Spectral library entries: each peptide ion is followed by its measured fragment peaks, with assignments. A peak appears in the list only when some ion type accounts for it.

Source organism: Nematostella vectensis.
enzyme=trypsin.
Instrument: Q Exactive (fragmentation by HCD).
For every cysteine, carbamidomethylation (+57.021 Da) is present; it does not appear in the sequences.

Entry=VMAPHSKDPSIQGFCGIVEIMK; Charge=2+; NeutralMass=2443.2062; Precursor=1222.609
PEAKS
278.153(28) y2
391.237(27) y3
520.282(34) y4
536.267(11) b5
565.272(27) PHSKD internal
619.346(27) y5
623.296(14) b6
751.390(13) b7
789.444(14) y7
789.910(11) y14^2
848.406(15) b8-18
866.414(63) b8
949.480(11) y8
962.974(14) b18^2
1023.508(12) y18^2
1027.493(12) b19^2
1072.035(46) y19^2
1084.026(10) b20^2
1107.564(16) y20^2
1149.559(13) b21^2
1150.063(28) b21^2 M+1
1153.571(43) y10
1213.603(31) precursor-18^2
1281.641(15) y11
1394.720(14) y12
1578.801(100) y14
ID confidence: 0.99